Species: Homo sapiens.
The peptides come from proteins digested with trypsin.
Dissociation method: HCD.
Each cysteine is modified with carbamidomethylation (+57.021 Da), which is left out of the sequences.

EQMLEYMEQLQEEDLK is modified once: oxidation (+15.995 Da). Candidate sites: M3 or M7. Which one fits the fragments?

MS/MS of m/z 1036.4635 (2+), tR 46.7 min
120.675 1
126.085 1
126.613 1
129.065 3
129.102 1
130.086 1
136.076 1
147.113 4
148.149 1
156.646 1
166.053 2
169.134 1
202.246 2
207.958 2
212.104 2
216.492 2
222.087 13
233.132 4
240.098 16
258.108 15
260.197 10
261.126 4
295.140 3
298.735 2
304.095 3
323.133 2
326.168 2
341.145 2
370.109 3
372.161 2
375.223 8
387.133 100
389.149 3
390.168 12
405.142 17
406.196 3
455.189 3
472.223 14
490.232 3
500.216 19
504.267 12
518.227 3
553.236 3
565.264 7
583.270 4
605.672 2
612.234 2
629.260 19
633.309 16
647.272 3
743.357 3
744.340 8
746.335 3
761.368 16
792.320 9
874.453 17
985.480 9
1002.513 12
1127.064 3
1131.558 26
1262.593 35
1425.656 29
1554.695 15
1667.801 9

The modification resides on M3; written in full, EQM[+15.9949]LEYMEQLQEEDLK. What is seen for b3 at 405.142, y10 at 1262.593 and y11 at 1425.656 fits M3 and does not fit M7.

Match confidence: secure
Peak labels: 129.102 = y1-H2O, 130.086 = y1-NH3, 136.076 = immonium Y, 147.113 = y1, 233.132 = internal M[+15.9949]L-CO, 240.098 = b2-H2O, 258.108 = b2, 260.197 = y2, 261.126 = internal M[+15.9949]L, 341.145 = b3-CH4SO, 372.161 = internal M[+15.9949]LE-H2O, 375.223 = y3, 387.133 = b3-H2O, 389.149 = internal MEQ, 390.168 = internal M[+15.9949]LE, 405.142 = b3, 406.196 = internal LEY, 490.232 = a4, 500.216 = b4-H2O, 504.267 = y4, 518.227 = b4, 553.236 = internal M[+15.9949]LEY, 583.270 = b5-CH4SO, 629.260 = b5-H2O, 633.309 = y5, 647.272 = b5, 743.357 = y6-H2O, 744.340 = y6-NH3, 746.335 = b6-CH4SO, 761.368 = y6, 792.320 = b6-H2O, 874.453 = y7, 985.480 = y8-NH3, 1002.513 = y8, 1131.558 = y9, 1262.593 = y10, 1425.656 = y11, 1554.695 = y12, 1667.801 = y13